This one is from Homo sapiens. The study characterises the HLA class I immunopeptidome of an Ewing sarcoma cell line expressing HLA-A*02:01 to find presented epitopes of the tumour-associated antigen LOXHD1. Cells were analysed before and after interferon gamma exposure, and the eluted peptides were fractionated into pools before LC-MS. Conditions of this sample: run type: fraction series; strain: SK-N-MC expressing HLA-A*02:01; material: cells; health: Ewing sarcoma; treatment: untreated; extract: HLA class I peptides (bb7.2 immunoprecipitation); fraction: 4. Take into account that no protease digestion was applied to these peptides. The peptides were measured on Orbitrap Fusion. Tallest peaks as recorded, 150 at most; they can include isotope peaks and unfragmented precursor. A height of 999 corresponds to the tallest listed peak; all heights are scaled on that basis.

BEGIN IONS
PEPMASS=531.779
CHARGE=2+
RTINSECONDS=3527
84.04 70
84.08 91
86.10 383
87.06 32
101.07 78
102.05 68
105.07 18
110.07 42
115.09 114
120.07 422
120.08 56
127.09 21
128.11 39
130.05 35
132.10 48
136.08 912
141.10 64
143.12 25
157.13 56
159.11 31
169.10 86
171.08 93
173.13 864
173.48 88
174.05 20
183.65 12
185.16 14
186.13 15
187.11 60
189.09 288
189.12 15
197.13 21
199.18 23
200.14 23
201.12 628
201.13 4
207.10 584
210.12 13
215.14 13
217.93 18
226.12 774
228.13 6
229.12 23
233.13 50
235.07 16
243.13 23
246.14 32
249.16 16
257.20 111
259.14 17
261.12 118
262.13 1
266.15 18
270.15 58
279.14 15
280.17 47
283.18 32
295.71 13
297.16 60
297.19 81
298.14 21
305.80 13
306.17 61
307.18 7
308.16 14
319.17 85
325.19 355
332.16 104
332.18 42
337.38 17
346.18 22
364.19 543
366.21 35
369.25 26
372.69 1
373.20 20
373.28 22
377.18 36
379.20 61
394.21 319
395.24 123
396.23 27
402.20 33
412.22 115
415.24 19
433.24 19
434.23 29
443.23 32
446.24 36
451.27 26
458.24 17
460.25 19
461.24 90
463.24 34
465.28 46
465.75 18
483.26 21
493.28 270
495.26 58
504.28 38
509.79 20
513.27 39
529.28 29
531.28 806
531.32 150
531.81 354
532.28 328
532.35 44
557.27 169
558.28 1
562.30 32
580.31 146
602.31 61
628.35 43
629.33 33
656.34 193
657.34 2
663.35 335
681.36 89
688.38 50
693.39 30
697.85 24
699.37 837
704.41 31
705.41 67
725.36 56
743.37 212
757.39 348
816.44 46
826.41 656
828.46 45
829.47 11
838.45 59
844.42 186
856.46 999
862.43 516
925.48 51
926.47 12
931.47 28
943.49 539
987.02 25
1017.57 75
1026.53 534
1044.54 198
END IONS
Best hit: SIYPAPQVST (near certain)
Chemical formula: C48H75N11O16; Theoretical neutral mass: 1061.5393 Da; Residues the ladder does not order: S1-I2, A5-P6
Assigned peaks: 120.07 y(1), 207.10 y(2), 306.17 y(3), 434.23 y(4), 602.31 y(6), 699.37 y(7), 862.43 y(8), 201.12 b(2), 364.19 b(3), 461.24 b(4), 629.33 b(6), 757.39 b(7), 856.46 b(8), 943.49 b(9), 102.05 y(1)-H2O, 189.09 y(2)-H2O, 513.27 y(5)-H2O, 681.36 y(7)-H2O, 844.42 y(8)-H2O, 346.18 b(3)-H2O, 443.23 b(4)-H2O, 838.45 b(8)-H2O, 925.48 b(9)-H2O, 173.13 a(2), 433.24 a(4), 141.10 internal PA-CO, 159.11 internal VS-CO, 169.10 internal PA, 187.11 internal VS, 200.14 internal QV-CO, 226.12 internal PQ, 228.13 internal QV, 233.13 internal YP-CO, 261.12 internal YP, 266.15 internal PAP, 297.16 internal APQ, 325.19 internal PQV, 332.16 internal YPA, 394.21 internal PAPQ, 396.23 internal APQV, 412.22 internal PQVS, 493.28 internal PAPQV, 580.31 internal PAPQVS, 84.04 Imm-Q-NH3, 86.10 Imm-L/I, 101.07 Imm-Q, 136.08 Imm-Y, 262.13 internal YP M+1, 926.47 b(9)-H2O M+1